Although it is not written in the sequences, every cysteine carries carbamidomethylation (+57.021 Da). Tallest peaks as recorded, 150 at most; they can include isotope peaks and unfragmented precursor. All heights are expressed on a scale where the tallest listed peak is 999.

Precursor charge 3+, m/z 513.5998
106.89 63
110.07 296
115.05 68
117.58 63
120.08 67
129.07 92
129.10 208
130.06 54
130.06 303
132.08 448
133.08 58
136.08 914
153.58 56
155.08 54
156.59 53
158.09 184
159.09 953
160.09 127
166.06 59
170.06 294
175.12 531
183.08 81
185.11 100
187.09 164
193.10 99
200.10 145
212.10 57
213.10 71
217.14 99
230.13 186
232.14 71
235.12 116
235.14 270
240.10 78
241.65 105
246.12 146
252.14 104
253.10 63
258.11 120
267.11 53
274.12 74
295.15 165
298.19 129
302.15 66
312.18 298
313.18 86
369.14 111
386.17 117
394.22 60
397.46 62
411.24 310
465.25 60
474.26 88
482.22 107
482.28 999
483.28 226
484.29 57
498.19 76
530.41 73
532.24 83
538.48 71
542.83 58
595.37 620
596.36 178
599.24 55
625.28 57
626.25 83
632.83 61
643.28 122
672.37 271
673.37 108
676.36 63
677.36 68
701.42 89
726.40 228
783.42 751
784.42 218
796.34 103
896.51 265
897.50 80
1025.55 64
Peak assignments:
m/z 175.12: y1
m/z 312.18: y2
m/z 156.59: y2++
m/z 411.24: y3
m/z 482.28: y4
m/z 241.65: y4++
m/z 595.37: y5
m/z 298.19: y5++
m/z 726.40: y6
m/z 783.42: y7
m/z 896.51: y8
m/z 643.28: b5
m/z 158.09: y1-NH3
m/z 295.15: y2-NH3
m/z 394.22: y3-NH3
m/z 465.25: y4-NH3
m/z 632.83: y11-NH3++
m/z 498.19: b4-NH3
m/z 625.28: b5-H2O
m/z 626.25: b5-NH3
m/z 796.34: b7-NH3
m/z 230.13: a2
m/z 200.10: int(AQ)
m/z 240.10: int(QE-H2O)
m/z 258.11: int(QE)
m/z 302.15: int(LGM)
m/z 110.07: immonium H
m/z 159.09: immonium W
m/z 160.09: immonium W isotope
m/z 313.18: y2 isotope
m/z 483.28: y4 isotope
m/z 484.29: y4 2nd isotope
m/z 784.42: y7 isotope
Suggested sequence: WAQEQLGMIAVHR
Chance of being right: 0.99
PTMs: none | Intensity explained: 56% | Backbone bonds with an ion: 8 of 12 | From protein: DUF3386 family protein (NITMOv2_2388, A0A0K2GCX5) | Location: 75-87

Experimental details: organism=Nitrospira moscoviensis. Conditions of this sample: run type: fraction series; strain: M-1; genome: NZ_CP011801.1; material: cells; medium: NOB mineral salts medium with nitrite; setting: membrane bioreactor, steady state; extract: soluble protein fraction, high pH reversed-phase fractionated; fraction: high pH fraction 7. Digest: trypsin. Acquisition was done on Q Exactive.